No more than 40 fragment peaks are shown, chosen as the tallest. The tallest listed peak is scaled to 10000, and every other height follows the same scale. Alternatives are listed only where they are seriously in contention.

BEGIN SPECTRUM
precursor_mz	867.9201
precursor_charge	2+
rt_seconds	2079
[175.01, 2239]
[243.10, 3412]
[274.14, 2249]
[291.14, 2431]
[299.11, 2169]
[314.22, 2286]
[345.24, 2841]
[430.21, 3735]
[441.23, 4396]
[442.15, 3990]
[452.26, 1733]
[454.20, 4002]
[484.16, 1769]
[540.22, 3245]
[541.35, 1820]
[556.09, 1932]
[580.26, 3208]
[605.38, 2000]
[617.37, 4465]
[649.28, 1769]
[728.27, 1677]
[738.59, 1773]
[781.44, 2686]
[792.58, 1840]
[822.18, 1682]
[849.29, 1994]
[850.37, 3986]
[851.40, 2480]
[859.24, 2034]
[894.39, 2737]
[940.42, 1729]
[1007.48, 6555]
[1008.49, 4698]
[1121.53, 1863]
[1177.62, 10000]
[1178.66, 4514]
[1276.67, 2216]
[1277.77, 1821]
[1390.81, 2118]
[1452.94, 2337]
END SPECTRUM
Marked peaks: 291.14 (y3); 454.20 (y4); 617.37 (y5); 894.39 (y7); 1007.48 (y8); 1177.62 (y10); 1276.67 (y11); 1390.81 (y12); 274.14 (b3); 345.24 (b4); 728.27 (b8); 441.23 (b5-H2O); 540.22 (b6-H2O); 859.24 (prec-H2O(2+)); 1008.49 (y8 isotope); 1178.66 (y10 isotope); 1277.77 (y11 isotope)
Proposed sequence: ESGANVGLINYYYGSK
Reliability: 0.99
Modified residues: none; Chemical formula: C78H115N19O26; Matched intensity: 53%; Cleavages seen: 9 of 15; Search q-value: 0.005

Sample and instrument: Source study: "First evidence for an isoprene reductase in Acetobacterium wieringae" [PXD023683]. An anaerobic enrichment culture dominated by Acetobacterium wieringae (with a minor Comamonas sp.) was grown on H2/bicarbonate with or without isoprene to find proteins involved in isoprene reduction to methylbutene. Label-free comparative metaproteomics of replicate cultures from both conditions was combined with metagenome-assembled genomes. Experimental condition: organism: enrichment culture (Acetobacterium wieringae and Comamonas sp.); material: cells; medium: H2/bicarbonate minimal medium; treatment: isoprene; time: 10 days. For digestion, trypsin was used. These are HCD spectra acquired on Orbitrap Fusion Lumos. Fragment tolerance: 0.5 m/z.